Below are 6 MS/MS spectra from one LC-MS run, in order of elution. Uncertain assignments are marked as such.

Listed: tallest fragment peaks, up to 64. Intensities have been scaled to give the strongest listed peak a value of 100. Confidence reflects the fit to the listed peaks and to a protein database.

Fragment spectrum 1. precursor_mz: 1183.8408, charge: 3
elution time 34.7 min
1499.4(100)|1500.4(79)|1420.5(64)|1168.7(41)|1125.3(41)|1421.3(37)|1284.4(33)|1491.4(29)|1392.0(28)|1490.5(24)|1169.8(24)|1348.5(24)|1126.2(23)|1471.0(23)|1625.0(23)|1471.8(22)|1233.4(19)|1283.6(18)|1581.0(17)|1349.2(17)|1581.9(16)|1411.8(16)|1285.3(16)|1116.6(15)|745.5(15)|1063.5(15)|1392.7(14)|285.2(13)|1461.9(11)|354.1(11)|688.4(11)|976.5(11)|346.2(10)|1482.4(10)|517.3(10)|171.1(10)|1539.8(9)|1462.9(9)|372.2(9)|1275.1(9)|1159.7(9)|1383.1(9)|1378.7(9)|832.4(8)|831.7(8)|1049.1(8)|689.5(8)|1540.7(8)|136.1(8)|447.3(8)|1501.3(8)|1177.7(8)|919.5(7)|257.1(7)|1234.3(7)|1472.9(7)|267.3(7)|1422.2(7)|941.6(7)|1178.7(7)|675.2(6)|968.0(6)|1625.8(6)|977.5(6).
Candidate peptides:
* GGSTSYGTGSETESPRNPSSAGSW(+31.99)NSGSSGPGSTGNR (confidence 85%)
Mods: dioxidation on W24; Calculated mass: 3548.4908 Da; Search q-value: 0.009; Order not fixed by the main ion series: G1-S5, G7-T8, E11-T12, P15-N17, P18-A21, S23-N25, P31-S33, G35-R37
Ions assigned: Imm-Y (136.1) | b(4)-H2O (285.2) | y(3) (346.2) | b(5)-H2O (372.2) | y(4) (447.3) | y(5)-NH3 (517.3) | y(7) (688.4) | y(8) (745.5) | y(9) (832.4) | y(10) (919.5) | y(20)++ (941.6) | y(11) (976.5) | y(11) isotope (977.5) | y(12) (1063.5) | y(23)++ (1125.3) | y(24)++ (1168.7) | y(25)++ (1233.4) | y(26)++ or b(14)-H2O (1283.6) | y(27)++ (1348.5) | y(14)-NH3 (1378.7) | y(28)++ (1392.0) | y(29)++ (1420.5) | y(30)++ or b(31)-H2O++ (1471.0) | y(15) (1482.4) | y(31)++ (1499.4) | y(16) (1539.8) | y(16) isotope (1540.7) | y(32)++ (1581.0)

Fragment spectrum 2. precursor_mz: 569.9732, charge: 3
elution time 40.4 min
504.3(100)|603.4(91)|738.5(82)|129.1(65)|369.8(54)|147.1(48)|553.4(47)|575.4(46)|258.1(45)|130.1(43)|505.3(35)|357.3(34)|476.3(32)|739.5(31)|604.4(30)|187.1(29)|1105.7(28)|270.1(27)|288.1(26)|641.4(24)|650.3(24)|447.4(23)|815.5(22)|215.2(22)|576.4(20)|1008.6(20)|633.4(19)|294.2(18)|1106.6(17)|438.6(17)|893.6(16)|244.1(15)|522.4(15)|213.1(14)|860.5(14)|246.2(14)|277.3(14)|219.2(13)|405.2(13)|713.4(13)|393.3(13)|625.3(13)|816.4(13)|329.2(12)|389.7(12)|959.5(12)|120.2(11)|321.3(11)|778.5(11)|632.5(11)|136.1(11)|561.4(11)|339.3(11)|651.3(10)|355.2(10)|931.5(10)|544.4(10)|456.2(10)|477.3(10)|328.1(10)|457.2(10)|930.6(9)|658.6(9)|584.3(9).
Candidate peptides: unknown

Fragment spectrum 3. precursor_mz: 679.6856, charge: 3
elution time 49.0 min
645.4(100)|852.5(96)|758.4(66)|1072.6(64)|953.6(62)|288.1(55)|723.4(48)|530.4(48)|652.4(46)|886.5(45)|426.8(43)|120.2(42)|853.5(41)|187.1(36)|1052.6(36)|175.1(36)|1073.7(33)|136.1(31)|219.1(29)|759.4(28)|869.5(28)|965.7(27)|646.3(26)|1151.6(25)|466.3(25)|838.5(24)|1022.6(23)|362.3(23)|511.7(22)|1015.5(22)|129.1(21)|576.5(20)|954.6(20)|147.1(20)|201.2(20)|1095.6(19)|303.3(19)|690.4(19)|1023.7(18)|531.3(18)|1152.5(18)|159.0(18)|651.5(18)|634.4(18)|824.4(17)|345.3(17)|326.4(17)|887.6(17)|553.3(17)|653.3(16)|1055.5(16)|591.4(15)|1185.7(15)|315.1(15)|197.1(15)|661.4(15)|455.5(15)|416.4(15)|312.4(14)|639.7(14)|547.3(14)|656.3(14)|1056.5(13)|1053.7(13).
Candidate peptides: none found

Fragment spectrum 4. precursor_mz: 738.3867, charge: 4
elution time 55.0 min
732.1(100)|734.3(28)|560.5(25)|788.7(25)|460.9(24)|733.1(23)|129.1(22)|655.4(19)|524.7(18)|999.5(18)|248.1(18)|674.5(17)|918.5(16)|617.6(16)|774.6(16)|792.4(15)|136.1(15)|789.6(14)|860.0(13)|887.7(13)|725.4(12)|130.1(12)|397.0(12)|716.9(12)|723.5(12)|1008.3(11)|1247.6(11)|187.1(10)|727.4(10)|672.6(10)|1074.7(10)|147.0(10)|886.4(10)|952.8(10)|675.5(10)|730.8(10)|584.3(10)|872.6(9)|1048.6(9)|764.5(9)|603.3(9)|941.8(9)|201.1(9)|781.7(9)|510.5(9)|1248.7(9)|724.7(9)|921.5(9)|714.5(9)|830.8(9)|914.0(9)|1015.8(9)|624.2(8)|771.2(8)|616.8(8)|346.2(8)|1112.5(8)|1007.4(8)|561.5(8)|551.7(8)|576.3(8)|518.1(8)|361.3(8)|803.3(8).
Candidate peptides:
* K(+14.02)ALQEAHQQALDDLQAEEDKVNTLTK (confidence 45%)
* KALQE(+14.02)AHQQALDDLQAEEDKVNTLTK (confidence 25%)
Localization is not certain.
Ions assigned for the first candidate: y(1)-H2O (129.1) | y(1) (147.0) | y(2) (248.1) | y(3) (361.3) | b(7)++ (397.0) | b(8)++ (460.9) | b(9)++ or y(9)++ (524.7) | b(10)++ (560.5) | y(5) (576.3) | b(5) (584.3) | b(11)++ (616.8) | b(6) (655.4) | b(12)++ (674.5) | b(19)+++ (716.9) | b(13)++ (732.1) | a(7) (764.5) | b(14)++ (788.7) | b(7) (792.4) | y(7) (803.3) | y(15)++ (860.0) | y(8) (918.5) | b(17)++ (952.8) | b(9) (1048.6) | b(19)++ (1074.7) | y(11) (1247.6)

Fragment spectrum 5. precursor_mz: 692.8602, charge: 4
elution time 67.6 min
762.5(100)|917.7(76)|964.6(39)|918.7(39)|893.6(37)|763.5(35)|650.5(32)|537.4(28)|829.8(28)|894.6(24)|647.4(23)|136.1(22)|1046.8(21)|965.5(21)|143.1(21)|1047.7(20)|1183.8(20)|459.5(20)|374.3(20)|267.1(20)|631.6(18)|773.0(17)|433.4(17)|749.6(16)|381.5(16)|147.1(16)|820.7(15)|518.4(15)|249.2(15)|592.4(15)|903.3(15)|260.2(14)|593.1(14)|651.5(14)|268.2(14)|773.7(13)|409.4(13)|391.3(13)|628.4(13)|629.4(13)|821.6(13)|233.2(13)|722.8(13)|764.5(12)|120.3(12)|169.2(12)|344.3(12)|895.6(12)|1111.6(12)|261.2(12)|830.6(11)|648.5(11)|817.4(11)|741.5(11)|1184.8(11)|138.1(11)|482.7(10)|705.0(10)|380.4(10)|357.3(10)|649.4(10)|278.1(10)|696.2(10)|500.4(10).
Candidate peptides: unidentified

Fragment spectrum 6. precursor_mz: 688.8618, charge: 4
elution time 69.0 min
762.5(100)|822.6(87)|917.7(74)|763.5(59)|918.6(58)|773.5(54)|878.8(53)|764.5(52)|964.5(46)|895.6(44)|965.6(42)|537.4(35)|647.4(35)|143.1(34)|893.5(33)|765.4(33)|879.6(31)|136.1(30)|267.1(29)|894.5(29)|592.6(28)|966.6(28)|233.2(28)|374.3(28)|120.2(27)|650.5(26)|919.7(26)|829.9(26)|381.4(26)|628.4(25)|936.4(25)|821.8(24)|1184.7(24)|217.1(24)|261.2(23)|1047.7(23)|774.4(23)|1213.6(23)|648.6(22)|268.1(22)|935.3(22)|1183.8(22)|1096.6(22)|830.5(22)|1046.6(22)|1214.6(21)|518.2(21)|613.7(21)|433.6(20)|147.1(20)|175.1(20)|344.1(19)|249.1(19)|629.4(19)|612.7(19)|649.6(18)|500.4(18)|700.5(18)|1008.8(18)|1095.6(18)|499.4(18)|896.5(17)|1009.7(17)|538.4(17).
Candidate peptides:
* FDK(+14.02)IEDMAMLTFLHEPAVLYNLK (confidence 70%)
* FD(+14.02)KIEDMAMLTFLHEPAVLYNLK (confidence 15%)
Localization is not certain.
Ions assigned for the first candidate: Imm-F (120.2) | Imm-Y (136.1) | y(1) (147.1) | y(3) (374.3) | b(4)-H2O (500.4) | y(4) (537.4) | y(10)++ (592.6) | b(5) (647.4) | y(5) (650.5) | b(6) (762.5) | b(6) isotope (763.5) | y(14)++ (829.9) | b(7) (893.5) | y(8) (917.7) | b(8) (964.5) | y(9) (1046.6) | b(9) (1095.6) | y(10) (1183.8)

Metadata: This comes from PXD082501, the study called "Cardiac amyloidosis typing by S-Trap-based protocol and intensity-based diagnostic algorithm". Origin (species): Homo sapiens. The study proposes an S-Trap-based microproteomics workflow on laser-capture microdissected Congo-red-positive areas of endomyocardial biopsies, with an intensity-based scoring algorithm for amyloid typing. Mass spectrometry typing was compared with immunohistochemistry and clinical data in patients with cardiac amyloidosis and inconclusive immunohistochemistry or atypical phenotype. Cleavage enzyme: trypsin. Instrument: Orbitrap Fusion; fragmentation: HCD. MS2 resolution: low (0.5 m/z tolerance).